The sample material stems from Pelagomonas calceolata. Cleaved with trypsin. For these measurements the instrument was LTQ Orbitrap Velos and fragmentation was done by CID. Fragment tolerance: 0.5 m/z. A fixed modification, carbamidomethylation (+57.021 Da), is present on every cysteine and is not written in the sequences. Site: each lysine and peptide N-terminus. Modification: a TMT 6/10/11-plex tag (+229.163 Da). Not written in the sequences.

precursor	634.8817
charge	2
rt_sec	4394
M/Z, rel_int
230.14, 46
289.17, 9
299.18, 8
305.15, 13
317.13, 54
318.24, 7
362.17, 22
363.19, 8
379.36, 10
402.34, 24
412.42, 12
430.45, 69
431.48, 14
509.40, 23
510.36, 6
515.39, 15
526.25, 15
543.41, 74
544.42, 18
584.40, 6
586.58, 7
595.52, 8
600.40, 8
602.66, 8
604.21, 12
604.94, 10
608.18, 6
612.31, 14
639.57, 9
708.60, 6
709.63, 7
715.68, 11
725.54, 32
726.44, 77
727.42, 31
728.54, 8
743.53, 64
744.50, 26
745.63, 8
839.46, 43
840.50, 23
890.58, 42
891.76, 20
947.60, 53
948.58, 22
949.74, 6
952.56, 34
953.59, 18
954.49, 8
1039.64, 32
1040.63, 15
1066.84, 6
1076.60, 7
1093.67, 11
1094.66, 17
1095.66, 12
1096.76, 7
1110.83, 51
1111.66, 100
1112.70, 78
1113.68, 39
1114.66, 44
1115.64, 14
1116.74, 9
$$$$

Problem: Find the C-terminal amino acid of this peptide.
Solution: R, arginine.

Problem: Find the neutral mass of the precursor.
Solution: The expression (m/z − 1.00728) × 2 evaluates to 1267.749 Da.

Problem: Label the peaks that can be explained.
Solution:
  726.44 y6
  543.41 b3
  430.45 b2
  743.53 b5
  317.13 b1
  947.60 b7
  839.46 y7
  890.58 b6
  952.56 y8
  725.54 b5-H2O
  727.42 y6+i
  744.50 b5+i
  402.34 a2
  840.50 y7+i
  948.58 b7+i
  362.17 y3-NH3
  891.76 b6+i
  544.42 b3+i
  953.59 y8+i
  1094.66 b8
  526.25 y4
  515.39 a3
  431.48 b2+i
  305.15 y2-NH3
  412.42 b2-H2O
  1095.66 b8+i
  379.36 y3
  289.17 a1
  1076.60 b8-H2O

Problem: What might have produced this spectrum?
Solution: SLISLFGFR 99%